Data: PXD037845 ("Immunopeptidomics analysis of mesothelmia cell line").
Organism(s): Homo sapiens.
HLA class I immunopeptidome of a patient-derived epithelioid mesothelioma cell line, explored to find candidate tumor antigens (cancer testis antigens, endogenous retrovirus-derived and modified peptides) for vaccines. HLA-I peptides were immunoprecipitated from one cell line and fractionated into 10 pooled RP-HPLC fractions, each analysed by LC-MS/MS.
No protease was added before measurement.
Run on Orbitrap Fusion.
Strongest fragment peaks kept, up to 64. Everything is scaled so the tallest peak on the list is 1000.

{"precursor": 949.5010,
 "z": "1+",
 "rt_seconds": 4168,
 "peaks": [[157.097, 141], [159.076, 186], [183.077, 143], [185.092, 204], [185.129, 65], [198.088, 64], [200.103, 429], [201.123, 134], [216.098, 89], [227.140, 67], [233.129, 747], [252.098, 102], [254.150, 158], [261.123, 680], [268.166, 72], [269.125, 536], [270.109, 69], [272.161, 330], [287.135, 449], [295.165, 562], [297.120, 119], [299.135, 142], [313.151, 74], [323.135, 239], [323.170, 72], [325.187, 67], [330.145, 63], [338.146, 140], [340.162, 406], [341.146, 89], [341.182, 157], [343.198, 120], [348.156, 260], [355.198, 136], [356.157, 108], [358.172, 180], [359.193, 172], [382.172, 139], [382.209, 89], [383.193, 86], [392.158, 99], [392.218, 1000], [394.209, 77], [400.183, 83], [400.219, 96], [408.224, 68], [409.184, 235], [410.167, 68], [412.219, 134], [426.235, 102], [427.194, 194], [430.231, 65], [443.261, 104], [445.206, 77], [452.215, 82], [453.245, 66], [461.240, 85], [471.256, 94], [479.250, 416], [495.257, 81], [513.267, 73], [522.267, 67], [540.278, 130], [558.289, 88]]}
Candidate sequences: {"AQSALSPYL": "99%"}
PTMs: none; Monoisotopic mass: 948.4916 Da; Precursor error: +2.2 ppm; Share of listed intensity explained: 44%; Species: Homo sapiens; Residues the ladder does not order: A1-Q2, Y8-L9
Marked peaks: b2 (200.103); int(SAL-H2O) (254.150); int(SAL) (272.161); b3 (287.135); y2 (295.165); int(SPY-H2O) (330.145); b4-H2O (340.162); b4-NH3 (341.146); int(SPY) (348.156); b4 (358.172); int(SALS) (359.193); y3 (392.218); int(QSAL) (400.219); a5 (443.261); b5-H2O (453.245); y4-H2O (461.240); b5 (471.256); y4 (479.250); b6-H2O (540.278); b6 (558.289)